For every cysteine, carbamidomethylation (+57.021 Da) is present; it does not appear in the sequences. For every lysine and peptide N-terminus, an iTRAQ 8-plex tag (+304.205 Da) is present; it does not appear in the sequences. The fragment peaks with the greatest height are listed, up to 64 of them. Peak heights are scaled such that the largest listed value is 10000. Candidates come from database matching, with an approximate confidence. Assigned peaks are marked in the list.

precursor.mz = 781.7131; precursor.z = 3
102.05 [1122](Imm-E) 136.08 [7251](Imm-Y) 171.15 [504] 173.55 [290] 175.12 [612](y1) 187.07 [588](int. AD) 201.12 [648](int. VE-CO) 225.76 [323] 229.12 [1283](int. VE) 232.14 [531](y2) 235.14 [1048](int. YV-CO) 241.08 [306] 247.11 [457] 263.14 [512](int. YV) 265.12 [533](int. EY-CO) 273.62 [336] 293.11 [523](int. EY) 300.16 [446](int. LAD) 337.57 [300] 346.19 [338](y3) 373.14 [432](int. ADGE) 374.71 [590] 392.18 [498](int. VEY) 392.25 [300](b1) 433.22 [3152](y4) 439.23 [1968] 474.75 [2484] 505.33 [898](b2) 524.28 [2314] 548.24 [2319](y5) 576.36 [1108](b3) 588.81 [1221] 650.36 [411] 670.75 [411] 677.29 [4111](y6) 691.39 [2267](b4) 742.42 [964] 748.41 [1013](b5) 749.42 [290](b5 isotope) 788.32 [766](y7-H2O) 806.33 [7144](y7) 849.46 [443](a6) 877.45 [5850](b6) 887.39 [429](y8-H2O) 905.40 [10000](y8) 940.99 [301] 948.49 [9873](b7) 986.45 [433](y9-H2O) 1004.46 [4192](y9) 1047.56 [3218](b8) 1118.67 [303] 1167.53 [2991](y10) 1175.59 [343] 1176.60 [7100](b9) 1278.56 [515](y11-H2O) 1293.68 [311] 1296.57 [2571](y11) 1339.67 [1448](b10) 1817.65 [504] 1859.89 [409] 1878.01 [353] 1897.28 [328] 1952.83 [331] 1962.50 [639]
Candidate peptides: {"SLADGEAVEYVVEEDSNGR": "99%"}
Monoisotopic mass: 2342.1181 Da
Intensity explained: 84%
Bonds covered: 18 of 18
Order taken from the database: none

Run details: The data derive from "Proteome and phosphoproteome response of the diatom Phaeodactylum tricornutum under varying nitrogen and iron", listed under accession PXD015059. Organism of origin: Phaeodactylum tricornutum. Sample conditions: material: cells; fraction: fraction 2. The spectra were recorded on LTQ Orbitrap Velos.